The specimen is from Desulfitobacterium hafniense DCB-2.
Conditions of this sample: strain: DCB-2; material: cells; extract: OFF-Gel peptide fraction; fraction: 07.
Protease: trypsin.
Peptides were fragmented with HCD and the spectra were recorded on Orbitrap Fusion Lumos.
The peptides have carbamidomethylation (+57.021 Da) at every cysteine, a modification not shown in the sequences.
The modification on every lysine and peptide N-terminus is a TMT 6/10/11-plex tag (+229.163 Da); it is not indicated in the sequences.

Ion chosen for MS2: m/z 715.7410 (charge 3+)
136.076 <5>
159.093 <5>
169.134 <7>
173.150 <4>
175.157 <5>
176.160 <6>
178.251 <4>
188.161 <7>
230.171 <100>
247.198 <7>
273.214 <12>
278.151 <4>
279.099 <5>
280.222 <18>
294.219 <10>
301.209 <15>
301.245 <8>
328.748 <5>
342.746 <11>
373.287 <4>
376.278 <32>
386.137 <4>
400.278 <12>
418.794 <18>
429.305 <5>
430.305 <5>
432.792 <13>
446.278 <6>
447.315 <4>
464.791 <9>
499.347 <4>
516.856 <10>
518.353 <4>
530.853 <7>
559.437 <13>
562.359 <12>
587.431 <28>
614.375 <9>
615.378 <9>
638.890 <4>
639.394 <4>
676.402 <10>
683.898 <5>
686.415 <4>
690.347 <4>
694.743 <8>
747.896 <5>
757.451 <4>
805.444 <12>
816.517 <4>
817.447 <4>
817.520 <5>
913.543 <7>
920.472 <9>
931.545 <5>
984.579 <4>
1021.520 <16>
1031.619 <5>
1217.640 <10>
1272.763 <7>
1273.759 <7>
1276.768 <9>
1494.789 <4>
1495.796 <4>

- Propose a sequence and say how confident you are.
  KPPM[Oxidation]PVTDENWK (confidence 99%)

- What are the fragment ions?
  y1 376.278, y2 562.359, y3 676.402, y4 805.444, y5 920.472, y6 1021.520, y8 1217.640, b1 587.431, b1^2 294.219, b2^2 342.746, b4^2 464.791, y11-CH4SO 1494.789, b8-CH4SO 1276.768, a1 559.437, immonium W 159.093, intact tag 230.171, y11-CH4SO+i 1495.796

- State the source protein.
  Transcriptional regulator, AbiEi antitoxin, Type IV TA system (Dhaf_4655, B8FXQ1), residues 142 to 153.

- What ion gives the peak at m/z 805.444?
  For m/z 805.444, the assignment is y4: the last 4 residues (ENWK), charge 1+.